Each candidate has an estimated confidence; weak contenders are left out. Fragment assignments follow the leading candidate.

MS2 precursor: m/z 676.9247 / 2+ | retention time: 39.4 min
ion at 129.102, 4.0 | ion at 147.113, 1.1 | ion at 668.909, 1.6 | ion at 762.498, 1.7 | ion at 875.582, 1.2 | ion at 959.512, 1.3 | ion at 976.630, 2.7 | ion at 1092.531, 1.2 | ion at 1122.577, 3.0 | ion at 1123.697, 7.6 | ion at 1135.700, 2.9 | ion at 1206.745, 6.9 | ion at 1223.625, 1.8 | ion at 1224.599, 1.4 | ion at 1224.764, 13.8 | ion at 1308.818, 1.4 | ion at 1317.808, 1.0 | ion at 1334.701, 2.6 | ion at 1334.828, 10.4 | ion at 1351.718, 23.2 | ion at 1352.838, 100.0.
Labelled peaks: y1-H2O 129.10; y1 147.11; y6 762.50; y7 875.58; y8 976.63; y9 1123.70; b9 1135.70; b10 1206.75; p 1352.84
Suggested sequence: KTFTIKRFLAK - firm
Mods: none; Chemical formula: C65H109N17O14; Matched intensity: 67%; Bond coverage: 6 of 10; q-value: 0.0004; Source protein: Ribosomal protein eL39-like 2 (RPL39L, Q96EH5); Position in protein: 5-15; Species: Homo sapiens; Precursor neutral mass: 1351.835 Da; Stretches of unproven order: K1-T2, K6-L9
Likely also present: KTYQDIQNTIK, charge 2, m/z 676.37; its peaks: y8 959.51; b9 1092.53; y9 1122.58; y10 1223.63

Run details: organism=Homo sapiens. Detergent lysis, W6/32 anti-HLA class I immunoprecipitation, acid elution, reversed-phase prefractionation pooled into two fractions (odd/even), nano-UPLC-MS/MS on Orbitrap Fusion Lumos, unspecific cleavage, label-free. No protease was used to prepare these peptides. The data come from Orbitrap Fusion Lumos.